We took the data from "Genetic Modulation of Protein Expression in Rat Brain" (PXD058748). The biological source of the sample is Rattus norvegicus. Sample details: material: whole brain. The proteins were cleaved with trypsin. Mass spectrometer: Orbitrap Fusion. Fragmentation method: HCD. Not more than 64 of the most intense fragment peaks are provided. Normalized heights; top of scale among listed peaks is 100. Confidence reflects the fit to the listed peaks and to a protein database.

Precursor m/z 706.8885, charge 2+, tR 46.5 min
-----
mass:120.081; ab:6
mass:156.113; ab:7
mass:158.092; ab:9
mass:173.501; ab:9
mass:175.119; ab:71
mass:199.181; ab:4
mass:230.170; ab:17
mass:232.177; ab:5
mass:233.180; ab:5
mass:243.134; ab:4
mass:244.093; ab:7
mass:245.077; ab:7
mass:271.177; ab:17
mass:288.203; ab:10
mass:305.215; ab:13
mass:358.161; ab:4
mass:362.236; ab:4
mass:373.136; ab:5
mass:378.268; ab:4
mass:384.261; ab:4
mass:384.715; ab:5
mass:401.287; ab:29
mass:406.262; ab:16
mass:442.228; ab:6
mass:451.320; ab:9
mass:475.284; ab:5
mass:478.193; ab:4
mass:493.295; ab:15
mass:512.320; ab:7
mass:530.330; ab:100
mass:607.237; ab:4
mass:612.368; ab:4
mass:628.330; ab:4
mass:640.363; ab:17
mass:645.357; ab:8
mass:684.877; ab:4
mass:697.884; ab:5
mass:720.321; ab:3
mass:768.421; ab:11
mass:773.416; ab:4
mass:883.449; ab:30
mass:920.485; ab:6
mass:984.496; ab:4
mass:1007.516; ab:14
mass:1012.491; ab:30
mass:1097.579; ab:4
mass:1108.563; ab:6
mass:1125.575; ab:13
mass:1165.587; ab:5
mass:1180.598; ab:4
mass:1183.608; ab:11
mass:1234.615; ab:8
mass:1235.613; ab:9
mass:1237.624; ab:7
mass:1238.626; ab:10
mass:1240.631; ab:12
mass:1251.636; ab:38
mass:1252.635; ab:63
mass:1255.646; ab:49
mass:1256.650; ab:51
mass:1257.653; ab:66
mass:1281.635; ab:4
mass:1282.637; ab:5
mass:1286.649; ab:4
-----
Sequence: (+304.21)-TSFQDELIR (99%)
Calculated mass: 1411.7632 Da | Error: -0.5 ppm | Backbone bonds with an ion: 8 of 8 | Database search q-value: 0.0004 | Measured neutral mass: 1411.762 Da
Peak identities: 530.330 y4 | 175.119 y1 | 1012.491 b6 | 883.449 b5 | 401.287 y3 | 271.177 y2-NH3 | 640.363 b3 | 406.262 b1 | 493.295 b2 | 1007.516 y8 | 1125.575 b7 | 305.215 intact tag | 768.421 b4 | 288.203 y2 | 158.092 y1-NH3 | 645.357 y5 | 512.320 y4-H2O | 244.093 int(QD) | 245.077 int(DE) | 920.485 y7 | 120.081 imm. F | 373.136 int(QDE) | 697.884 parent-H2O++ | 475.284 b2-H2O | 378.268 a1 | 384.261 y3-NH3 | 478.193 int(SFQD) | 243.134 int(EL) | 612.368 a3 | 984.496 a6 | 773.416 y6 | 628.330 y5-NH3 | 358.161 int(DEL) | 1097.579 a7